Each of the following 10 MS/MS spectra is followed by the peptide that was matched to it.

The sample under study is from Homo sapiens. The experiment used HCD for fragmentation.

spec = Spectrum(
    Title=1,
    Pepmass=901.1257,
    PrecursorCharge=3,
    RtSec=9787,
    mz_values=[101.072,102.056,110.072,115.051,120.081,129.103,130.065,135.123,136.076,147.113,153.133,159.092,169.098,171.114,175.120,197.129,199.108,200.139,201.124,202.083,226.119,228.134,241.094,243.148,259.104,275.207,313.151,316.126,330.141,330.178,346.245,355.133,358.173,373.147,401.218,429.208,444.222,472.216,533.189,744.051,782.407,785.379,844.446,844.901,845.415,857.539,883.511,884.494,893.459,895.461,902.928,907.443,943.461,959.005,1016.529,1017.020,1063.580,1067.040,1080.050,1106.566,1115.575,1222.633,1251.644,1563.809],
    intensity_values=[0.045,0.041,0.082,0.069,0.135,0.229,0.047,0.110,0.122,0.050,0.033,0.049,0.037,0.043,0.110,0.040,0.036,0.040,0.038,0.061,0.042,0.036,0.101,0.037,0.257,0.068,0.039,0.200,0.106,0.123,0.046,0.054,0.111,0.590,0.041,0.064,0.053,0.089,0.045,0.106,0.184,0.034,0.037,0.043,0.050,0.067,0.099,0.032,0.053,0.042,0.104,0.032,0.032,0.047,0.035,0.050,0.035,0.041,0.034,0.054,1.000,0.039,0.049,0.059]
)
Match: [Carbamyl]-ASGGGVPTDEEQATGLEREIMLAAKK (prob. 0.90)
Protein's organism: Homo sapiens
Measured neutral mass: 2700.355 Da
Ion assignments:
101.072  imm Q
102.056  imm E
115.051  b1
129.103  y1-H2O
147.113  y1
171.114  internal GL
197.129  internal VP
199.108  internal PT
200.139  internal AK
202.083  b2
241.094  b3-H2O
259.104  b3
275.207  y2
316.126  b4
346.245  y3
355.133  b5-H2O
358.173  internal QATG
373.147  b5
444.222  a6
472.216  b6
959.005  y17++
1016.529  y18++
1067.040  y19++
1106.566  y20-H2O++
1115.575  y20++

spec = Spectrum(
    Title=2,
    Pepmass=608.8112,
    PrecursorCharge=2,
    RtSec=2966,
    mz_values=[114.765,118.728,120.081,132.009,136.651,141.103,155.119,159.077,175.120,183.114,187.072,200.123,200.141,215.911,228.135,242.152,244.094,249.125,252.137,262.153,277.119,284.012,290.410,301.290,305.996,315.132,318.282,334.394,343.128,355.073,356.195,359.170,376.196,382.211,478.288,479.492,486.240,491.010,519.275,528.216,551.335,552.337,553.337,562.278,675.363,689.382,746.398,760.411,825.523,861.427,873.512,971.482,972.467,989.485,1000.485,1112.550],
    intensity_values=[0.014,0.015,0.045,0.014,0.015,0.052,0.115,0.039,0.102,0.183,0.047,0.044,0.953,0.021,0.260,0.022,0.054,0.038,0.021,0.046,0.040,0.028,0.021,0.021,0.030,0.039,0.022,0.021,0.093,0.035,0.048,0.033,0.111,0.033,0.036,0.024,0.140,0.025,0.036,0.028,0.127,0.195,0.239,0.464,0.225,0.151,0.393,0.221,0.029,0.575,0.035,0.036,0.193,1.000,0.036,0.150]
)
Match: NIQDAIWNSR (prob. 0.99)
Protein's organism: Homo sapiens
Measured neutral mass: 1215.608 Da
Ion assignments:
159.077  internal DA-CO
175.120  y1
187.072  internal DA
200.141  a2
228.135  b2
242.152  internal IQ
244.094  internal QD
262.153  y2
315.132  internal QDA
356.195  b3
359.170  y3-NH3
376.196  y3
486.240  y8-H2O++
562.278  y4
675.363  y5
746.398  y6
861.427  y7
971.482  y8-H2O
972.467  y8-NH3
989.485  y8

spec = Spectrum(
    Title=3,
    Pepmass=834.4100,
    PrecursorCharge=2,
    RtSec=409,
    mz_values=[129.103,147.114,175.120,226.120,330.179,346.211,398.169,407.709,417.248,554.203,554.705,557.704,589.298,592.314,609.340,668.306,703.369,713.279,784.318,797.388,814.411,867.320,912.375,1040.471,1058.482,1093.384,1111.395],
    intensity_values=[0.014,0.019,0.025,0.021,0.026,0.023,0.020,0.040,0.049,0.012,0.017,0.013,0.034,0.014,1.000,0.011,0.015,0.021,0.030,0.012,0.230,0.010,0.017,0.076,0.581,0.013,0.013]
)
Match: [Carbamyl]-VPVSLAEDPQGDAAQK (prob. 0.90)
Protein's organism: Homo sapiens
Measured neutral mass: 1666.805 Da
Ion assignments:
129.103  y1-H2O
147.114  y1
226.120  internal PQ
346.211  y3
398.169  internal DPQG
407.709  y8++
417.248  y4
589.298  y6
797.388  y8-NH3
814.411  y8
1040.471  y10-H2O
1058.482  y10

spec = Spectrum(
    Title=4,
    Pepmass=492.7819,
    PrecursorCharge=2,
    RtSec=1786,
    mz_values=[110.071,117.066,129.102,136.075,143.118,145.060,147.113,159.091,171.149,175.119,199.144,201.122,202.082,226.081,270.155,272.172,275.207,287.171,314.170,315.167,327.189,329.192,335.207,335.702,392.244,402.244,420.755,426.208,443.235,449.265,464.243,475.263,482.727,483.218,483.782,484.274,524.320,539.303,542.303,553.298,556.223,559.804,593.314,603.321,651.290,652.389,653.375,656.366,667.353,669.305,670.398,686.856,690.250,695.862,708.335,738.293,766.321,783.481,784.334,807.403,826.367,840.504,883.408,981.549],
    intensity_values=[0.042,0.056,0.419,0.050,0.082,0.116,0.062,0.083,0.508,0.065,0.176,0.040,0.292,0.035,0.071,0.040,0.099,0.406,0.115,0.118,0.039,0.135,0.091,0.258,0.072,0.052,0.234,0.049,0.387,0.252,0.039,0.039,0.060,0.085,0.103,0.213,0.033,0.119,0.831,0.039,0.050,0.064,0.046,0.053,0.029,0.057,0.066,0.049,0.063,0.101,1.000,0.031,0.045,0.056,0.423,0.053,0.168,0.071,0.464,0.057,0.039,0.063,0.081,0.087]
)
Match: SGGIKVNGPR (prob. 0.99)
Protein's organism: Homo sapiens
Measured neutral mass: 983.549 Da
Ion assignments:
117.066  a2
145.060  b2
175.119  y1
202.082  b3
272.172  y2
287.171  a4
315.167  b4
327.189  y6-NH3++
329.192  y3
335.702  y6++
392.244  y7++
420.755  y8++
426.208  y4-NH3
443.235  y4
449.265  y9++
484.274  precursor-NH3++
524.320  b6-H2O
542.303  y5
653.375  y6-NH3
656.366  b7
670.398  y6
783.481  y7
840.504  y8

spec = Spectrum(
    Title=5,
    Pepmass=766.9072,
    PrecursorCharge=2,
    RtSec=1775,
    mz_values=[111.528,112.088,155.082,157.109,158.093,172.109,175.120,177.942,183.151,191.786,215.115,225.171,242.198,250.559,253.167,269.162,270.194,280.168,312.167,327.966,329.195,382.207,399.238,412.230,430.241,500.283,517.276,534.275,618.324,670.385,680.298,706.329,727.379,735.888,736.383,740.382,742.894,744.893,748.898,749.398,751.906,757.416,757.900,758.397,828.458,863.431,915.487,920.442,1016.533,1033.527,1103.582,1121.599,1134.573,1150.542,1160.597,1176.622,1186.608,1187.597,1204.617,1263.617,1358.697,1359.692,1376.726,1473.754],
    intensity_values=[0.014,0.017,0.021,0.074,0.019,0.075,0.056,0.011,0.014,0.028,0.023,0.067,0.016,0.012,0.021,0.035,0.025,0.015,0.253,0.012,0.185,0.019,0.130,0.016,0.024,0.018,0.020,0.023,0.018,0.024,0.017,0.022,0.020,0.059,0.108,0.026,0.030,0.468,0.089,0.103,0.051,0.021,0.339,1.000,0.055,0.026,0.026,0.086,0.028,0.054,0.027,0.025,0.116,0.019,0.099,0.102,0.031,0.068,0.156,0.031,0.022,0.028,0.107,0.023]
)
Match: RLETLGSASTSTPGR (prob. 0.99)
Protein's organism: Homo sapiens
Measured neutral mass: 1531.800 Da
Ion assignments:
112.088  imm R-NH3
155.082  internal PG
157.109  y1-H2O
158.093  y1-NH3
175.120  y1
215.115  y2-NH3
242.198  a2
253.167  b2-NH3
270.194  b2
312.167  y3-NH3
329.195  y3
382.207  b3-NH3
399.238  b3
412.230  y4-H2O
430.241  y4
500.283  b4
517.276  y5
618.324  y6
670.385  b6
740.382  b7-NH3
757.416  b7
757.900  precursor-H2O++
758.397  precursor-NH3++
828.458  b8
863.431  y9
915.487  b9
920.442  y10
1016.533  b10
1033.527  y11
1103.582  b11
1134.573  y12
1176.622  a12
1186.608  b12-H2O
1187.597  b12-NH3
1204.617  b12
1263.617  y13
1358.697  b14
1359.692  y14-NH3
1376.726  y14

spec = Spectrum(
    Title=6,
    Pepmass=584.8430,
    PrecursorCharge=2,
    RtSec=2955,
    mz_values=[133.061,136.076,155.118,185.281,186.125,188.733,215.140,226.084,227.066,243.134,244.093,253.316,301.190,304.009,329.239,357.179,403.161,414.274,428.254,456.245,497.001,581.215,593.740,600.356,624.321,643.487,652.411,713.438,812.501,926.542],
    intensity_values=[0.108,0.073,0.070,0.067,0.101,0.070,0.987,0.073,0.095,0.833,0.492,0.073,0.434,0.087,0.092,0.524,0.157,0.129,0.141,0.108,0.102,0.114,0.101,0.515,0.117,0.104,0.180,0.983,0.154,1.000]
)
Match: IENVIWIGPK (prob. 0.99)
Protein's organism: Homo sapiens
Measured neutral mass: 1167.671 Da
Ion assignments:
215.140  a2
226.084  internal EN-H2O
243.134  b2
244.093  internal EN
301.190  y3
357.179  b3
414.274  y4
428.254  a4
456.245  b4
600.356  y5
713.438  y6
812.501  y7
926.542  y8

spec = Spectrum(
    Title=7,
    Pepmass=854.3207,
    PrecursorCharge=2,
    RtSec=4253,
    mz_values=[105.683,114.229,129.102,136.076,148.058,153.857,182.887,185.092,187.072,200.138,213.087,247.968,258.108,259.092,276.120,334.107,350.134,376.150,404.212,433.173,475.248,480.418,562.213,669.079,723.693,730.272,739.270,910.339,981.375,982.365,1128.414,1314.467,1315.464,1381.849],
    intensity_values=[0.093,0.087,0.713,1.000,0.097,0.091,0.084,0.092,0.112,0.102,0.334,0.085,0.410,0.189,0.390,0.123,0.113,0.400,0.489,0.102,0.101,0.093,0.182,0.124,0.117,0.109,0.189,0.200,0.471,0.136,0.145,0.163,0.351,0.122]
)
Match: ETYGEM[Oxidation]ADC[Carbamidomethyl]C[Carbamidomethyl]AKQE (prob. 0.99)
Protein's organism: Homo sapiens
Measured neutral mass: 1706.627 Da
Ion assignments:
136.076  imm Y
148.058  y1
187.072  internal GE
200.138  internal AK
213.087  b2-H2O
258.108  y2-H2O
259.092  y2-NH3
276.120  y2
334.107  internal GEM[Oxidation]
350.134  internal YGE
376.150  b3-H2O
404.212  y3
433.173  b4-H2O
475.248  y4
562.213  b5-H2O
730.272  y12-H2O++
739.270  y12++
910.339  y7
981.375  y8
1128.414  y9
1314.467  y11

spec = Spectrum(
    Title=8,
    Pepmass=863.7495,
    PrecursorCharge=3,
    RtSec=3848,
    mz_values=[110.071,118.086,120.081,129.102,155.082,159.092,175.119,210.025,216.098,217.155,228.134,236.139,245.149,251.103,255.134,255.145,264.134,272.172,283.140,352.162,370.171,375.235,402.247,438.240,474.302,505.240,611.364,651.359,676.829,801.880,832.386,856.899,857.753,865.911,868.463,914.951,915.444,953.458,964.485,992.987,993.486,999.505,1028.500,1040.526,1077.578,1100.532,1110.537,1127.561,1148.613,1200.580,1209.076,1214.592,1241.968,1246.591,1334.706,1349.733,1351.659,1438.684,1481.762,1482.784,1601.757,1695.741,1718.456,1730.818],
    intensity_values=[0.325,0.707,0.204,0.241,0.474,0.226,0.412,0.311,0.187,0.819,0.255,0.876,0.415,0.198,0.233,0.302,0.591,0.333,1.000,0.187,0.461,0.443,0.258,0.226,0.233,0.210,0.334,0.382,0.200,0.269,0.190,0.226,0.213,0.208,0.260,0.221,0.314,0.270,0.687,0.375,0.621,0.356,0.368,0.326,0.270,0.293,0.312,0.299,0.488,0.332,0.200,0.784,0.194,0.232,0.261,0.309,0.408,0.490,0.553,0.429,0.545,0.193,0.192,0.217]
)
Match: PGQSYAGVVQYSHSQMQEHVSLR picked at isotope +1 (prob. 0.90)
Protein's organism: Homo sapiens
Measured neutral mass: 2588.227 Da (M+1 peak)
Ion assignments:
110.071  imm H
155.082  b2
175.119  y1
216.098  internal QS
228.134  internal VQ
251.103  internal SY
255.145  a3
283.140  b3
352.162  b4-H2O
370.171  b4
375.235  y3
474.302  y4
611.364  y5
856.899  y14-NH3++
868.463  y7
914.951  y15++
964.485  y16++
992.987  y17++
993.486  y17++ M+1
999.505  y8
1028.500  y18++
1110.537  y9-NH3
1127.561  y9
1209.076  y21-NH3++
1214.592  y10
1351.659  y11
1438.684  y12
1601.757  y13

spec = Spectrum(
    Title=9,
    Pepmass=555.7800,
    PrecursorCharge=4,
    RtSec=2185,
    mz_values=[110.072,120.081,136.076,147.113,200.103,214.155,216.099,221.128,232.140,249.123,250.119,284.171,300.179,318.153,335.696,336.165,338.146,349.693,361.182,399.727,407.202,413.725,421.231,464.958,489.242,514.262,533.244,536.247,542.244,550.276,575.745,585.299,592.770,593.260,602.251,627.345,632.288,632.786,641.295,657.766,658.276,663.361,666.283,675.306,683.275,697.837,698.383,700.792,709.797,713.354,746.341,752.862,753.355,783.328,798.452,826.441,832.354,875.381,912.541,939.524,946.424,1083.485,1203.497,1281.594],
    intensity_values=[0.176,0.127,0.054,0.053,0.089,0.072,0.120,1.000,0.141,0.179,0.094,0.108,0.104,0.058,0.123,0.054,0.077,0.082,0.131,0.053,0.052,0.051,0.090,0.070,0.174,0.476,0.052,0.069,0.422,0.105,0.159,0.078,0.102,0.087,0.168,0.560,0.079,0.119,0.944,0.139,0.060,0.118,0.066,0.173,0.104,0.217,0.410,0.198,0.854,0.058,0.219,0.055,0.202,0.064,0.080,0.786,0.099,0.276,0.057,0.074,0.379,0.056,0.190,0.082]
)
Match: LREDIAQIPTHAEAGEQEGR (prob. 0.99)
Protein's organism: Homo sapiens
Measured neutral mass: 2219.091 Da
Ion assignments:
110.072  imm H
200.103  internal AQ
232.140  y2
249.123  b4-NH3++
318.153  internal PTH-H2O
336.165  internal PTH
338.146  internal HAE
349.693  b6++
361.182  y3
407.202  internal PTHA
413.725  b7++
489.242  y4
514.262  b4
533.244  y10-H2O++
536.247  internal PTHAE
542.244  y10++
592.770  y11++
627.345  b5
632.288  y12-H2O++
632.786  y12-NH3++
641.295  y12++
658.276  y6-NH3
675.306  y6
697.837  y13++
698.383  b6
746.341  y7
752.862  y14-H2O++
753.355  y14-NH3++
798.452  a7
826.441  b7
875.381  y8
939.524  b8
946.424  y9
1083.485  y10
1281.594  y12

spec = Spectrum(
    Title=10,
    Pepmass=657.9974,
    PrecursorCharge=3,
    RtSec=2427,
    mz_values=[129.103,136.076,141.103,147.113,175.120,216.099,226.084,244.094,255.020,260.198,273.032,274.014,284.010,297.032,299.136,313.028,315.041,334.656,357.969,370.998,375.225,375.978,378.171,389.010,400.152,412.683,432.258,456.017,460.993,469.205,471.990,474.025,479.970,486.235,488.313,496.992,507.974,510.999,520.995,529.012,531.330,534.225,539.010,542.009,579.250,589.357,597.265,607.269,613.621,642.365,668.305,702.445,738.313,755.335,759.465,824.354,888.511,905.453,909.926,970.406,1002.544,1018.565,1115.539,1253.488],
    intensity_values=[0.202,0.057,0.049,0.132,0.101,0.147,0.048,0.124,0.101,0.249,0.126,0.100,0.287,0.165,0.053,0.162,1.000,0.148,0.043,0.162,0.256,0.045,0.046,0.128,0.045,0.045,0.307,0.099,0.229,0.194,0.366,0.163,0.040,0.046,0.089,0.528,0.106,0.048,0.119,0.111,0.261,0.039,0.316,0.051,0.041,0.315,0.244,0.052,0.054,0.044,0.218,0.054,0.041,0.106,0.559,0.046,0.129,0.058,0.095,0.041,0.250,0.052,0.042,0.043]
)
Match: PAN[Deamidated]GQQASSQNEGLTIDLK (prob. 0.90); alternatively PANGQ[Deamidated]QASSQNEGLTIDLK (prob. 0.10)
Same sequence; the site is what is uncertain.
Protein's organism: Homo sapiens
Measured neutral mass: 1970.970 Da
Ion assignments (top candidate):
129.103  y1-H2O
141.103  a2
147.113  y1
244.094  internal AN[Deamidated]G
260.198  y2
375.225  y3
469.205  b5
488.313  y4
579.250  b6-H2O
589.357  y5
597.265  b6
668.305  b7
702.445  y6
738.313  b8-NH3
755.335  b8
759.465  y7
824.354  b9-H2O
888.511  y8
1002.544  y9
1253.488  b13-NH3